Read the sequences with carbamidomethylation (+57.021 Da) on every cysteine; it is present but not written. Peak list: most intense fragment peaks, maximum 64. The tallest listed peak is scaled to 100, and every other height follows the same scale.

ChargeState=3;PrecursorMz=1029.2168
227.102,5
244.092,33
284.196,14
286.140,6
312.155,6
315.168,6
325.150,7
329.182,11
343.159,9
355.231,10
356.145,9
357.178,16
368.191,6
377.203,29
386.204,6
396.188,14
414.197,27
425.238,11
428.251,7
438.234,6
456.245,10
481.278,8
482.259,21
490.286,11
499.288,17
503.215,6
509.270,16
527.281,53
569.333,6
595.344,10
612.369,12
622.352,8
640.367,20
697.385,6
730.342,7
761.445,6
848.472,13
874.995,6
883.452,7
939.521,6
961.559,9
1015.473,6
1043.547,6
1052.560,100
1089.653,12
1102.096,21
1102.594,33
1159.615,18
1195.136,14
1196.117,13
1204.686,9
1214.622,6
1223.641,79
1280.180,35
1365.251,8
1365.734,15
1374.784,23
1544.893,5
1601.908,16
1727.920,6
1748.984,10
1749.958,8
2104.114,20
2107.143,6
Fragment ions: 377.203 -> y3 +TEK, 490.286 -> y4 +I, 761.445 -> y7 +SAL, 848.472 -> y8 +S, 961.559 -> y9 +I, 481.278 -> y9(2+), 1089.653 -> y10 +K, 1204.686 -> y11 +D, 1374.784 -> y13 +GL, 1544.893 -> y15 +GI, 1601.908 -> y16 +G, 1748.984 -> y17 +F, 874.995 -> y17(2+), 939.521 -> y18(2+) +E, 2104.114 -> y20 +PE, 1052.560 -> y20(2+), 1102.096 -> y21(2+) +V, 1159.615 -> y22(2+) +D, 1195.136 -> y23(2+) +A, 1223.641 -> y24(2+) +G, 1280.180 -> y25(2+) +L, 1365.251 -> y27(2+) +GL, 244.092 -> b3 +AGD, 357.178 -> b4 +L, 414.197 -> b5 +G, 527.281 -> b6 +L, 640.367 -> b7 +L, 697.385 -> b8 +G, 883.452 -> b10 +AD, 1043.547 -> y20-18(2+), 1214.622 -> y24-18(2+), 396.188 -> b5-18, 509.270 -> b6-18, 622.352 -> b7-18, 329.182 -> a4, 386.204 -> a5, 499.288 -> a6, 612.369 -> a7, 227.102 -> internal PE, 284.196 -> internal LGL, 286.140 -> internal GDL, 312.155 -> internal DVP, 343.159 -> internal GDLG, 356.145 -> internal PEE, 503.215 -> internal PEEF, 1102.594 -> y21(2+) 13C
ID: AGDLGLLGADVPEEFGGIGLDKISSALITEK, firm
Mods: none
Precursor mass error: +1.8 ppm
Explained intensity: 83%
Species: Bacillus atrophaeus
Residues whose order the peaks leave open: A1-D3, P12-E13, G17-I18, G19-L20, S25-L27, T29-K31

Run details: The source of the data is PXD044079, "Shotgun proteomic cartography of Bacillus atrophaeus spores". The sample material stems from Bacillus atrophaeus ATCC 9372. Sample details: strain: ATCC 9372; material: spores; extract: SDS-PAGE single band, trypsin digest. The proteins underwent trypsin digestion. Acquired on Q Exactive HF.